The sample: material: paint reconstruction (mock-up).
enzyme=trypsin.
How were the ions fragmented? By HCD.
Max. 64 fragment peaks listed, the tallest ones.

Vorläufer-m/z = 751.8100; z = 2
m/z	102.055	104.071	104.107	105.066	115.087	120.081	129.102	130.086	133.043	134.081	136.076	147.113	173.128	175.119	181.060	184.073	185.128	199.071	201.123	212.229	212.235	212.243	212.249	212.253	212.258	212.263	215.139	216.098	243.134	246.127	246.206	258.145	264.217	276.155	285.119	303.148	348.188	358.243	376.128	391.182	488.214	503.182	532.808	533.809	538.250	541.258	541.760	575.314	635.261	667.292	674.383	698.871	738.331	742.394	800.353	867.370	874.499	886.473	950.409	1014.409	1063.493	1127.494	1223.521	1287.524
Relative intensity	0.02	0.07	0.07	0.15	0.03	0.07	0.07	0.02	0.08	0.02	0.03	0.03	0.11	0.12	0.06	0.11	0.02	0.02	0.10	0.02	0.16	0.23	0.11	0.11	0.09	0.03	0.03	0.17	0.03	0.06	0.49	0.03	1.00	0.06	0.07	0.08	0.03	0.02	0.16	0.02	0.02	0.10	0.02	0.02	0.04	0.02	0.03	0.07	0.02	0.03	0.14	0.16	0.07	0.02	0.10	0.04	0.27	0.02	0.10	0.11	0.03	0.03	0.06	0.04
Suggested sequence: SQC(+57.02)IM(+15.99)EAEFDEK (0.99)
Molecular formula: C61H95N15O25S2 | Calculated monoisotopic mass: 1501.6065 Da | Share of listed intensity explained: 23% | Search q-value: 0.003 | Protein: Albumin (ALB, P19121) | Position in protein: 315-326 | Organism: Gallus gallus
Marked peaks:
- Imm-E, 102.055
- Imm-F, 120.081
- y1-H2O, 129.102
- y1-NH3, 130.086
- Imm-C(cam), 133.043
- y1, 147.113
- b2-NH3, 199.071
- b2, 216.098
- y2-H2O, 258.145
- y2, 276.155
- b3, 376.128
- y3, 391.182
- y4, 538.250
- y10-H2O++, 635.261
- y5, 667.292
- y6, 738.331
- y7, 867.370
- y8-CH4SO, 950.409
- y8, 1014.409
- y9-CH4SO, 1063.493
- y9, 1127.494
- y10-CH4SO, 1223.521
- y10, 1287.524